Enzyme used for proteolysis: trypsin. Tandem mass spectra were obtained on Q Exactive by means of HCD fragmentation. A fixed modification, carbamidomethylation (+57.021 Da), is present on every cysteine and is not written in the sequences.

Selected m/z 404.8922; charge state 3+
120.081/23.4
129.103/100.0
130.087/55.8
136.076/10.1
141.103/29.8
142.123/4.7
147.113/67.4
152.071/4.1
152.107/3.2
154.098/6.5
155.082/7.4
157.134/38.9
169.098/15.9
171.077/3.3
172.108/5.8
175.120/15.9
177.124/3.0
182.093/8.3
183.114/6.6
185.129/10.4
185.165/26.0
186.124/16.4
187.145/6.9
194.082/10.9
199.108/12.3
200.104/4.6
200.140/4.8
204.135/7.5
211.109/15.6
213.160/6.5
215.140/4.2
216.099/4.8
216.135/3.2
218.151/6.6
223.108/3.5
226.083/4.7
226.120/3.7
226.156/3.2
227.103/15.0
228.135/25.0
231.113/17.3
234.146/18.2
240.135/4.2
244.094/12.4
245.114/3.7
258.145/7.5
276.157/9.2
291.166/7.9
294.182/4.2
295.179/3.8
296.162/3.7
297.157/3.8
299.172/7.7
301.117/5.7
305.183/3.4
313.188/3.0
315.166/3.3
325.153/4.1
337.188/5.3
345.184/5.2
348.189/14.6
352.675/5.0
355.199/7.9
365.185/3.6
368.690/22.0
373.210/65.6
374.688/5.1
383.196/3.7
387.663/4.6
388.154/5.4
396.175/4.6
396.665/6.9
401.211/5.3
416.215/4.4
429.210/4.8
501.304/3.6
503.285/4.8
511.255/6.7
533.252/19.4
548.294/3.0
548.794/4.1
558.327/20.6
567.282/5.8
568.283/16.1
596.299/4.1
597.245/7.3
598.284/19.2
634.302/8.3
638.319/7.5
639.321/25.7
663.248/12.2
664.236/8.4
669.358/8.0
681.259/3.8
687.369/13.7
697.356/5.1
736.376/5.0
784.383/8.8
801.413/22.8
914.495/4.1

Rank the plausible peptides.
VQALNEGKPEK (prob. 99%)

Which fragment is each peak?
y1-H2O = 129.103 | y1-NH3 = 130.087 | y1 = 147.113 | a2 = 200.140 | b2-NH3 = 211.109 | b2 = 228.135 | y2-H2O = 258.145 | y2 = 276.157 | internal-EGK-H2O = 297.157 | b3 = 299.172 | internal-NEG = 301.117 | internal-QAL = 313.188 | internal-EGK = 315.166 | y3-H2O = 355.199 | y3 = 373.210 | y7^2 = 401.211 | internal-NEGK = 429.210 | y4 = 501.304 | y10-H2O^2 = 548.294 | y10-H2O^2 M+1 = 548.794 | y5 = 558.327 | b6-NH3 = 638.319 | y6-H2O = 669.358 | y6 = 687.369 | y7-NH3 = 784.383 | y7 = 801.413 | y8 = 914.495